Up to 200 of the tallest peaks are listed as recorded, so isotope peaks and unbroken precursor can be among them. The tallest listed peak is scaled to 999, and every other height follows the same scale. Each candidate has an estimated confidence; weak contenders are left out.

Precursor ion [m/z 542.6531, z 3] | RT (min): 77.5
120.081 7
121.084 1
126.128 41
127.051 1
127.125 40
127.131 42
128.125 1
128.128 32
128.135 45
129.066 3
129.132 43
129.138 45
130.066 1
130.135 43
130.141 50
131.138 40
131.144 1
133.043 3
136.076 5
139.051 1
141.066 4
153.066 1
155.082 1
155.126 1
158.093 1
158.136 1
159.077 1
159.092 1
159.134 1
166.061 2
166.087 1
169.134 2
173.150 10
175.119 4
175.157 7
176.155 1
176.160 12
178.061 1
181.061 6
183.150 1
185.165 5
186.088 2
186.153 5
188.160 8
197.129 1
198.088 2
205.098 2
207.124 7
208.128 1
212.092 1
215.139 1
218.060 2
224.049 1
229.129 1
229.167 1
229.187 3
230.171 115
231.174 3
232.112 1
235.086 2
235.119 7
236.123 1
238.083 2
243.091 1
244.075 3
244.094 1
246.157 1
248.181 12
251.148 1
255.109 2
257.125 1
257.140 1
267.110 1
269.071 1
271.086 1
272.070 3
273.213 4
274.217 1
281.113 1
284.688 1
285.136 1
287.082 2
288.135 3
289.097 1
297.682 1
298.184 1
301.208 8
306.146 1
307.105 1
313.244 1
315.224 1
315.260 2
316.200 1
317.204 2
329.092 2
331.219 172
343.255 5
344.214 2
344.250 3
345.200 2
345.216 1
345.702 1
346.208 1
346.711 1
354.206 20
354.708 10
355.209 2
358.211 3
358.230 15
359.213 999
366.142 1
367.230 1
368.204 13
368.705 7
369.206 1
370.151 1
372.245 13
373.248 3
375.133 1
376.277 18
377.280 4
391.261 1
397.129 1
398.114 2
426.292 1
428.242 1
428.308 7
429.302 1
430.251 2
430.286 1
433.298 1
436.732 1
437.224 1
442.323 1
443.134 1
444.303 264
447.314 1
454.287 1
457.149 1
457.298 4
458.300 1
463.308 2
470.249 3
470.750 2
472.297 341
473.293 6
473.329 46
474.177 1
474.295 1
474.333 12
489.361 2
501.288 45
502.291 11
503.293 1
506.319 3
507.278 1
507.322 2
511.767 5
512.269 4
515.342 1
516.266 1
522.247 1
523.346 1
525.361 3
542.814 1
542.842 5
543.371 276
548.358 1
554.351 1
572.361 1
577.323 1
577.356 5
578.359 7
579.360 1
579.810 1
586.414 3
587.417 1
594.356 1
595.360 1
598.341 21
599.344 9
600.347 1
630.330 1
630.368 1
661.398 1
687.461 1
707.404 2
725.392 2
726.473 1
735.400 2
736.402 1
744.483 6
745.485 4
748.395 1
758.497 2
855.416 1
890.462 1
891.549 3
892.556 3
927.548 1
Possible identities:
1. (tmt)-AAEPHFGTLPK(tmt) | good, 90%
Mods: a TMT 6/10/11-plex tag on the N-terminus and a TMT 6/10/11-plex tag on K11; Molecular formula: C70[13C]8H122N16[15N]2O19; Explained intensity: 26%; Backbone bonds with an ion: 10 of 10; From protein: Kinase suppressor of Ras 1 (Ksr1, Q61097); Position in protein: 404-414; Taxon: Mus musculus
Peak identities: 376.277 (y1); 473.329 (y2); 586.414 (y3); 687.461 (y4); 744.483 (y5); 891.549 (y6); 301.208 (b1); 372.245 (b2); 501.288 (b3); 598.341 (b4); 735.400 (b5); 368.204 (b5 2+); 470.249 (b7 2+); 726.473 (y5-H2O); 511.767 (b8-H2O 2+); 273.213 (a1); 344.250 (a2); 473.293 (a3); 707.404 (a5); 120.081 (immonium F); 230.171 (tag ion); 126.128 (reporter); 127.125 (reporter); 127.131 (reporter); 128.125 (reporter); 128.128 (reporter); 128.135 (reporter); 129.132 (reporter); 129.138 (reporter); 130.135 (reporter); 130.141 (reporter); 131.138 (reporter); 131.144 (reporter); 121.084 (immonium F M+1); 231.174 (tag ion M+1); 274.217 (a1 M+1); 368.705 (b5 2+ M+1); 369.206 (b5 2+ M+2); 373.248 (b2 M+1); 377.280 (y1 M+1); 470.750 (b7 2+ M+1); 474.295 (a3 M+1); 474.333 (y2 M+1); 502.291 (b3 M+1); 503.293 (b3 M+2); 512.269 (b8-H2O 2+ M+1); 587.417 (y3 M+1); 599.344 (b4 M+1); 600.347 (b4 M+2); 736.402 (b5 M+1); 745.485 (y5 M+1); 892.556 (y6 M+1)

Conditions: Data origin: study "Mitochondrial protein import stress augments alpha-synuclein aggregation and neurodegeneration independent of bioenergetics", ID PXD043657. Sampled organism(s): Mus musculus. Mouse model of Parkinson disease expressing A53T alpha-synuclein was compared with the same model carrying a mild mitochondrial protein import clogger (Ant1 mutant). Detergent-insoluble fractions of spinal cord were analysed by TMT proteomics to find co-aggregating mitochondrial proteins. The sample: material: spinal cord, Triton X-100 insoluble fraction; extract: 0.5% Triton X-100 insoluble fraction. Digest: trypsin. Measurements were performed with Orbitrap Fusion Lumos as the instrument.